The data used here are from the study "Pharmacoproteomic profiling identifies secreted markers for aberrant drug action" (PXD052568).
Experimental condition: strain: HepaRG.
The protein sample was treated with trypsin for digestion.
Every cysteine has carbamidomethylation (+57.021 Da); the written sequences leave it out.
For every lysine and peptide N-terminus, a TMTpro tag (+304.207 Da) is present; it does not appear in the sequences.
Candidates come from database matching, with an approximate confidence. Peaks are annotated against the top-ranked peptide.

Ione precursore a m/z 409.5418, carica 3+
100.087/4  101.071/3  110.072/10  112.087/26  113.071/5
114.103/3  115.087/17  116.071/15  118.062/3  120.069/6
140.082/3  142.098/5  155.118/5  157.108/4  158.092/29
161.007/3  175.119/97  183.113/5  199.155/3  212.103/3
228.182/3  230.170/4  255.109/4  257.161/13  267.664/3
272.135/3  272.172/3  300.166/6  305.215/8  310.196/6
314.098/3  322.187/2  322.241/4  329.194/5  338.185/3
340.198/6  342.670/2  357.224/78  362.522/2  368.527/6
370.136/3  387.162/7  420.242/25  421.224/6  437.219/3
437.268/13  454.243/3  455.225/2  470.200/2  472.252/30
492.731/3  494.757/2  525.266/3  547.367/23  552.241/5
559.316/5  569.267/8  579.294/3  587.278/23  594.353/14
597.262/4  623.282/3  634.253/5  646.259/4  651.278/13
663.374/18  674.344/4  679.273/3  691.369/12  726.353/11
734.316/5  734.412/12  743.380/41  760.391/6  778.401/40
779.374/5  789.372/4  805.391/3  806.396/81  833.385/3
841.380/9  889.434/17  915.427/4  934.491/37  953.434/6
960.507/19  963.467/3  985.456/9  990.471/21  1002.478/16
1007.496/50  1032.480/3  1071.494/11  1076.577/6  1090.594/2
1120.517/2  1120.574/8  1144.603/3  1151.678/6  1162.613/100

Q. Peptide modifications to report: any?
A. Yes. Modification entry: oxidation on M5.

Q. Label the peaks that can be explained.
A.
immonium R-NH3	112.087
y1-H2O	157.108
y1-NH3	158.092
y1	175.119
y2-NH3	257.161
whole tag	305.215
y3-CH4SO	357.224
int. RDD	387.162
b1	420.242
y3	421.224
y4-CH4SO	472.252
b2-NH3	559.316
y5-CH4SO	587.278
y5-NH3	634.253
y5	651.278
a3	663.374
b3-NH3	674.344
b3	691.369
y6-CH4SO	743.380
a4	778.401
b4-NH3	789.372
b4	806.396
b5-CH4SO	889.434
b5	953.434

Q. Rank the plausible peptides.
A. DRDDM(ox)VR, probability 0.99

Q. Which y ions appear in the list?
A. y1, y3 and y5.

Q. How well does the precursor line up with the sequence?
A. The calculated m/z is 409.5421, so the error is -0.8 ppm.

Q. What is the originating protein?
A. Plasma membrane calcium-transporting ATPase 3 (ATP2B3, Q16720), residues 626 to 632; number of other genes with the same peptide: 1.